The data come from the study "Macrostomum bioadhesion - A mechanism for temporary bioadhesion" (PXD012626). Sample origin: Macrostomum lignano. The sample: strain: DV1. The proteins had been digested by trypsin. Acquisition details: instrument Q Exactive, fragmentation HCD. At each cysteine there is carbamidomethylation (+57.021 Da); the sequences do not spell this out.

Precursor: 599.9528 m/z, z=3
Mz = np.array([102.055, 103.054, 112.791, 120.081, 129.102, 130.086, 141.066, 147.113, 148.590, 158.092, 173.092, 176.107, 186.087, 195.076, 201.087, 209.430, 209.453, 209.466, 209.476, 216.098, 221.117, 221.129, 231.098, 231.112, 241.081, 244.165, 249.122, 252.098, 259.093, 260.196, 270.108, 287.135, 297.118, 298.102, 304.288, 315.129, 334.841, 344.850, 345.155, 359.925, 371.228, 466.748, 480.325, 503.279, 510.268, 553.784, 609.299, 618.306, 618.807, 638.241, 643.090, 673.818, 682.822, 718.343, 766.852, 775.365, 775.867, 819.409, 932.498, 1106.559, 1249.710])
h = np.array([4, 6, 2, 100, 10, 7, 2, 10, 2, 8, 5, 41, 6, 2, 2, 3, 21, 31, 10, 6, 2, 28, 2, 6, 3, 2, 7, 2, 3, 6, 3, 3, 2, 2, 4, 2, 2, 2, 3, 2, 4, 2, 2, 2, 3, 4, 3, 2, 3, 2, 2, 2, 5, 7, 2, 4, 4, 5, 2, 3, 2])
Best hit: FTNAEESSICRDQLK
Confidence: 99%
Calculated monoisotopic mass: 1796.8363 Da
Precursor error: +0.1 ppm
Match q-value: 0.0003
Neutral mass: 1796.837 Da
Order taken from the database: F1-T2, C10-R11, D12-Q13
Fragment matches: {"147.113": "y1 +K", "260.196": "y2 +L", "503.279": "y4 +DQ", "819.409": "y6 +CR", "932.498": "y7 +I", "466.748": "y7(2+)", "510.268": "y8(2+) +S", "1106.559": "y9 +S", "553.784": "y9(2+)", "618.306": "y10(2+) +E", "682.822": "y11(2+) +E", "718.343": "y12(2+) +A", "775.365": "y13(2+) +N", "249.122": "b2 +FT", "129.102": "y1-H2O", "130.086": "y1-NH3", "371.228": "y3-NH3", "609.299": "y10-H2O(2+)", "673.818": "y11-H2O(2+)", "766.852": "y13-NH3(2+)", "231.112": "b2-H2O", "345.155": "b3-H2O", "221.129": "a2", "158.092": "internal NA-CO", "173.092": "internal AE-CO", "186.087": "internal NA", "201.087": "internal AE", "216.098": "internal TN", "231.098": "internal EE-CO", "241.081": "internal EE-H2O", "259.093": "internal EE", "287.135": "internal TNA", "297.118": "internal NAE-H2O", "315.129": "internal NAE", "102.055": "E immonium", "120.081": "F immonium", "618.807": "y10(2+) M+1", "775.867": "y13(2+) M+1"}